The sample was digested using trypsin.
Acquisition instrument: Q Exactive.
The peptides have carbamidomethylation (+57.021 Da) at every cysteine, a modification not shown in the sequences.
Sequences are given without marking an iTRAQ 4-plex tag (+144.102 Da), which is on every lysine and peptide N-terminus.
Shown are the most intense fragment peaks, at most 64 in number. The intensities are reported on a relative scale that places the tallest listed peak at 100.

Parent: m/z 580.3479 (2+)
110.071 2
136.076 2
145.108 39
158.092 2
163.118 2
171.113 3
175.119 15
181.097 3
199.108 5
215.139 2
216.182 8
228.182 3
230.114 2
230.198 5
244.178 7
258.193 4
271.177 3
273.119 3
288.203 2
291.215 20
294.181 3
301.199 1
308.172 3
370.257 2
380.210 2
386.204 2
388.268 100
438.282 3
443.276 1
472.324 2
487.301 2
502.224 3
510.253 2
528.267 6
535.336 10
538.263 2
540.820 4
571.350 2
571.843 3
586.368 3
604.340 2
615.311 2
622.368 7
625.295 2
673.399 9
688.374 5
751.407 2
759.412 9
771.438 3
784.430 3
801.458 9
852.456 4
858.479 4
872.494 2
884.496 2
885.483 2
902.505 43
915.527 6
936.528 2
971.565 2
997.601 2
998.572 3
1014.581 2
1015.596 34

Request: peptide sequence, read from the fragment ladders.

Precursor (2+) at m/z 580.3479: neutral mass 1158.681 Da.

y ladder as read from the C-terminus, with water plus a proton (19.018) as the base:
y1 175.119: +156.101 = R
y2 288.203: +113.084 = L/I
y4 472.324: +184.121 = a gap that may be A + L/I (this step gives no order)
y5 586.368: +114.044 = N
y6 673.399: +87.031 = S
y7 801.458: +128.059 = Q
y8 902.505: +101.047 = T
From the final y ion to the full peptide (MH+): 257.18 = L/I with the terminal +144.10

b series from the N-terminal end, starting value H+ (1.007):
b1 258.193: +257.186 = L/I with the terminal +144.10
b3 487.301: +229.108 = a gap that may be Q + T (this step gives no order)
b5 688.374: +201.073 = a gap that may be N + S (this step gives no order)
b6 759.412: +71.038 = A
b7 872.494: +113.082 = L/I
Last b -> MH+ - H2O (whole peptide): 269.18 = a gap that may be L/I + R (this step gives no order)

The matched sequence, ITQSNAILR, has a theoretical mass of 1158.684 Da. The steps do not tell L from I, so the letters chosen there are not shown by the ladders.

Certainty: very strong, 99%
Annotation:
- intact tag, 145.108
- y1-NH3, 158.092
- y1, 175.119
- a1, 230.198
- b1, 258.193
- y2-NH3, 271.177
- int. SNA, 273.119
- y2, 288.203
- int. SNAI, 386.204
- y4, 472.324
- b3, 487.301
- parent-H2O++, 571.350
- y5, 586.368
- y6, 673.399
- b5, 688.374
- b6, 759.412
- y7-NH3, 784.430
- y7, 801.458
- b7, 872.494
- y8-H2O, 884.496
- y8-NH3, 885.483
- y8, 902.505